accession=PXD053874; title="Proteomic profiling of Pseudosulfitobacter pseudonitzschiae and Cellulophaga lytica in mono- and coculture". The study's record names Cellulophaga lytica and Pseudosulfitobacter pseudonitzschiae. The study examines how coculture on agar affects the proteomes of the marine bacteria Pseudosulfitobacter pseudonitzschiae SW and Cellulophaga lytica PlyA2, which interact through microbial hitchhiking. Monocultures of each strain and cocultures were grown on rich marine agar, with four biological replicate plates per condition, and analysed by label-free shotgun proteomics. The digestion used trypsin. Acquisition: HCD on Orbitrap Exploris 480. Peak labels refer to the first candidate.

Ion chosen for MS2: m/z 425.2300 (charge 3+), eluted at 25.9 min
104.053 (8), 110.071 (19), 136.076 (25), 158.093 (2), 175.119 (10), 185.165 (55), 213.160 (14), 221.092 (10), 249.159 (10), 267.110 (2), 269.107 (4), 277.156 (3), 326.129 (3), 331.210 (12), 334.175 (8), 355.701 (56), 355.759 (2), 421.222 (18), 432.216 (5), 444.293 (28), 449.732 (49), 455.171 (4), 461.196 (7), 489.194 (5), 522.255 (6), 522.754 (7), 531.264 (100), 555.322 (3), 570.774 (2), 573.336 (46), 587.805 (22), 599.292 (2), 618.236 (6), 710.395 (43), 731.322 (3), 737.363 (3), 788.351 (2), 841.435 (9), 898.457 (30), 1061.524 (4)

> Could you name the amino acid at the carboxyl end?
R = arginine.

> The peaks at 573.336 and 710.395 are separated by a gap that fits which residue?
Observed 137.059, residue mass 137.059, matched to histidine (H).

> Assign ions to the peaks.
104.053	Imm-M
110.071	Imm-H
136.076	Imm-Y
158.093	y1-17
175.119	y1
185.165	a2
213.160	b2
221.092	int. YG
249.159	int. LY-28
267.110	int. HE
269.107	int. MH
277.156	int. LY
326.129	int. GMH
331.210	y3
334.175	int. LYG
355.701	y6(2+)
421.222	y7(2+)
444.293	y4
449.732	y8(2+)
455.171	int. GMHE
489.194	int. YGMH
522.255	y9-18(2+)
522.754	y9-17(2+)
531.264	y9(2+)
555.322	y5-18
573.336	y5
587.805	y10(2+)
710.395	y6
841.435	y7
898.457	y8
1061.524	y9

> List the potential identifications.
VLYGMHELGVR
How sure: 99%

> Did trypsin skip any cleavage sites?
Missed sites: 0.